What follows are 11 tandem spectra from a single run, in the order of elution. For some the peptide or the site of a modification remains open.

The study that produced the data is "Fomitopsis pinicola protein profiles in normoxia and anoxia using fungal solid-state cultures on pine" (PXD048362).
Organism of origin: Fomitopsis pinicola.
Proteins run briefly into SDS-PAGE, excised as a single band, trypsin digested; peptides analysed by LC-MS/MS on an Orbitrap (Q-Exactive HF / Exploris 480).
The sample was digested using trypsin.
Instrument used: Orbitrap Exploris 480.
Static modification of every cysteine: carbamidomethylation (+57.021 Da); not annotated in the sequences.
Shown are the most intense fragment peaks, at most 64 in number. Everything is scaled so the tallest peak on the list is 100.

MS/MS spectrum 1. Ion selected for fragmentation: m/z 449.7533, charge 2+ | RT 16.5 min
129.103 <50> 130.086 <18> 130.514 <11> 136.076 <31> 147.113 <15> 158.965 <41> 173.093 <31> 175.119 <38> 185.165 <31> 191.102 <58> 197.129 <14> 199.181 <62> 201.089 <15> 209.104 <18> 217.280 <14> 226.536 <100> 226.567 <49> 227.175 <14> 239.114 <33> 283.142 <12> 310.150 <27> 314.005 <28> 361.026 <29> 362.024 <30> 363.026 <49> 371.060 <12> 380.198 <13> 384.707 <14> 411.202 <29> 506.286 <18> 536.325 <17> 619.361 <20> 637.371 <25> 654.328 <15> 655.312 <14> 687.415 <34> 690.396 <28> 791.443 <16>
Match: IITHATATA (70%)
Peak annotations: 191.10 is y2 +TA, 227.18 is b2 +II, 536.33 is b5 +THA, 637.37 is b6 +T, 173.09 is y2-H2O, 654.33 is y7-H2O, 619.36 is b6-H2O, 690.40 is b7-H2O, 791.44 is b8-H2O, 199.18 is a2, 310.15 is internal THA, 411.20 is internal THAT

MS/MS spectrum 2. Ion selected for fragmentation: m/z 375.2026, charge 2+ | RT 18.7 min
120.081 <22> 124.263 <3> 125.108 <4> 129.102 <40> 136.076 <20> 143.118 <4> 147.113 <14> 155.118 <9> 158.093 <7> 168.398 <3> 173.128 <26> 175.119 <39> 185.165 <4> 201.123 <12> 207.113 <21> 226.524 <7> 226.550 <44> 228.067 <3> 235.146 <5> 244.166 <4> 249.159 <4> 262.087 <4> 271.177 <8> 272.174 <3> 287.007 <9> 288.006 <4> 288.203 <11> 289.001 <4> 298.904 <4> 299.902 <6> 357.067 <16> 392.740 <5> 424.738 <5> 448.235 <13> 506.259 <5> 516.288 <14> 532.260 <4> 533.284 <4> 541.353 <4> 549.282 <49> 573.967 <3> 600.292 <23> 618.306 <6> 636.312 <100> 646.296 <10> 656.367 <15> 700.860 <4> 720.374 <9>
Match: unknown

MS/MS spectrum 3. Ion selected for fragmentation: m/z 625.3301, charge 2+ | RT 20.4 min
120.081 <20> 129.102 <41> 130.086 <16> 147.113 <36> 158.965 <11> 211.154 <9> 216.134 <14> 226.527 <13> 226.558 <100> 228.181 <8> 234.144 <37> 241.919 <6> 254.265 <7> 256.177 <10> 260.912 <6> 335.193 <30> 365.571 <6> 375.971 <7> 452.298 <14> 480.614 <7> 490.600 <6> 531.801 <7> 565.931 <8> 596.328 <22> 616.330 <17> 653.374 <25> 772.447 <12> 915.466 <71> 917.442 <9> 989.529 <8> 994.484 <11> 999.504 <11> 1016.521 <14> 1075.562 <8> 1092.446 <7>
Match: unassigned

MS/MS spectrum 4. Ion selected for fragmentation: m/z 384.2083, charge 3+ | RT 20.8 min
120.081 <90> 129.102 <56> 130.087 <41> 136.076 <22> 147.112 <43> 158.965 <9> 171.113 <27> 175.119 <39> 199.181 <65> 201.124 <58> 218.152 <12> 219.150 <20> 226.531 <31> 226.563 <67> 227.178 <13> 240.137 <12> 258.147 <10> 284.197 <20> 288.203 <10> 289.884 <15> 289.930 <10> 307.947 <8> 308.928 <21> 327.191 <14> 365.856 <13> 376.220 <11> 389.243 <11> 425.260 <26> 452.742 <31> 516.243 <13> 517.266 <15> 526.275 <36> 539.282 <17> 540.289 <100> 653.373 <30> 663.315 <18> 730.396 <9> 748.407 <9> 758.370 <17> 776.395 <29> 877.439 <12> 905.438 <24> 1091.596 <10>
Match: unidentified

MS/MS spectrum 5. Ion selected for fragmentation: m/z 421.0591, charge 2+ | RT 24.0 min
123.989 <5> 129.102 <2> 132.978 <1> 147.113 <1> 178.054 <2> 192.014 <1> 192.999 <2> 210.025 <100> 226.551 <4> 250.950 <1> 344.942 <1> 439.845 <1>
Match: no peptide assigned

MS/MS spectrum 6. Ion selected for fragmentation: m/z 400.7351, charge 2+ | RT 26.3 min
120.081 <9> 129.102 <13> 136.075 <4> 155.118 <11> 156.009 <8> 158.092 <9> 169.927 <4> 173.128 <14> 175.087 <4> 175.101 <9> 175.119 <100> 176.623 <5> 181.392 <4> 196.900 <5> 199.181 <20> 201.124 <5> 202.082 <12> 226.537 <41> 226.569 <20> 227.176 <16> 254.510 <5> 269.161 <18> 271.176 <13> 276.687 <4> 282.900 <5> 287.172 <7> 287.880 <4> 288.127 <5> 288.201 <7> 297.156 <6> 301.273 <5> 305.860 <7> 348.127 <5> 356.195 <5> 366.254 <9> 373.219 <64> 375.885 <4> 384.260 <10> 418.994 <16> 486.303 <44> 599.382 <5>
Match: GGSIIPTR (65%)
Peak annotations: 175.12 is y1 +R, 373.22 is y3 +PT, 486.30 is y4 +I, 599.38 is y5 +I, 202.08 is b3 +GGS, 158.09 is y1-NH3, 356.20 is y3-NH3, 297.16 is b4-H2O, 173.13 is internal SI-CO, 199.18 is internal II-CO, 201.12 is internal SI, 227.18 is internal II

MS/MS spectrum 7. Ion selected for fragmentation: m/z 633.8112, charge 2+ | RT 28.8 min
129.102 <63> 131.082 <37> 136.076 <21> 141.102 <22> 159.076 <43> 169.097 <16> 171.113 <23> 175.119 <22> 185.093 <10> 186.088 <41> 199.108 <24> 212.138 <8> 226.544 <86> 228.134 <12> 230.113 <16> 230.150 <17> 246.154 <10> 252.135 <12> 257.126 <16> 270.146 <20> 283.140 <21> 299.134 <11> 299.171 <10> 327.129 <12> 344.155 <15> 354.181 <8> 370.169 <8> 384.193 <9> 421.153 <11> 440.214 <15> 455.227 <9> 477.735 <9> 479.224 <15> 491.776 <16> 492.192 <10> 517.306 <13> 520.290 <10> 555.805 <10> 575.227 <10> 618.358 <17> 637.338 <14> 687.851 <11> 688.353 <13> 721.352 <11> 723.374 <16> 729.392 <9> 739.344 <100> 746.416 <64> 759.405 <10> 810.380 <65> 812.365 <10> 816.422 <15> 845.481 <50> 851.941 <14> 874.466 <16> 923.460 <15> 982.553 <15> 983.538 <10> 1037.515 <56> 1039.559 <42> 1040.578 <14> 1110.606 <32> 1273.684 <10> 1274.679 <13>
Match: no reliable match
Several fragments fit a peptide of similar m/z: TPANAATYAGHVQTATVAR (3+, m/z 633.99): 175.12 is y1, 199.11 is b2, 246.15 is y2, 270.15 is b3, 455.23 is b5, 517.31 is y5, 618.36 is y6, 746.42 is y7, 845.48 is y8, 1039.56 is y10, 1110.61 is y11

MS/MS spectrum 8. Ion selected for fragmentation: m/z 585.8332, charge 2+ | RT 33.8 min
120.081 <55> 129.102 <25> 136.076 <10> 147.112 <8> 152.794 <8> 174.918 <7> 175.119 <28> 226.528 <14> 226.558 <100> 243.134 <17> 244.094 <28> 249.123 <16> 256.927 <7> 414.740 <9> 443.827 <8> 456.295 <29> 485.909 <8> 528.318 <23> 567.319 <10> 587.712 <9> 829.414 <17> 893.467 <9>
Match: not identified

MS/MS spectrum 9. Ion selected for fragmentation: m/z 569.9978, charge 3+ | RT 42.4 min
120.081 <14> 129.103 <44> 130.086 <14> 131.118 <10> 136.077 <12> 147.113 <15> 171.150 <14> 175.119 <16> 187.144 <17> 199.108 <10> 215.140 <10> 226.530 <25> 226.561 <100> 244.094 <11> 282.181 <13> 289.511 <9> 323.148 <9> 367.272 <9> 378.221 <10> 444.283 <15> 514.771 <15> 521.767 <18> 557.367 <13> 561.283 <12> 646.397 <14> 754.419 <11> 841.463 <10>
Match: unidentified

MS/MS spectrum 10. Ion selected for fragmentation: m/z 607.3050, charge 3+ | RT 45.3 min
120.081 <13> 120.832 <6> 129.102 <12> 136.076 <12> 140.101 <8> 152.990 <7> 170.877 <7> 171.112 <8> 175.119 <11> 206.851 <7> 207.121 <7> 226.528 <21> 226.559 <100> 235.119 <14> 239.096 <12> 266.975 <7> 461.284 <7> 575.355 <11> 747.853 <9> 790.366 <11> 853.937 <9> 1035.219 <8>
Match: none found

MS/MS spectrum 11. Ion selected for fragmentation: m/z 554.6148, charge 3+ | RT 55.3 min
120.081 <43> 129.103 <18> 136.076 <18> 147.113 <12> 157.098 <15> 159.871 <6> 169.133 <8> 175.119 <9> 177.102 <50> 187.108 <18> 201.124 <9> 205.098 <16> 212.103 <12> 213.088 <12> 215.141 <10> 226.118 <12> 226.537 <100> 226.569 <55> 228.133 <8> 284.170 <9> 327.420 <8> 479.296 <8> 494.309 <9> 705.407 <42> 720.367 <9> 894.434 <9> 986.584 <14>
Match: GFSGPDDPALPNPLHK (90%)
Mods: none | Mass error: +1.0 ppm | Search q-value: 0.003 | Source protein: Protein kinase domain-containing protein (FOMPIDRAFT_86274, S8EUX0) | Position in protein: 475-490
Peak annotations: 147.11 is y1 +K, 284.17 is y2 +H, 494.31 is y4 +PL, 705.41 is y6 +PN, 986.58 is y9 +PAL, 205.10 is b2 +GF, 129.10 is y1-H2O, 720.37 is y14-H2O²⁺, 177.10 is a2, 120.08 is immonium F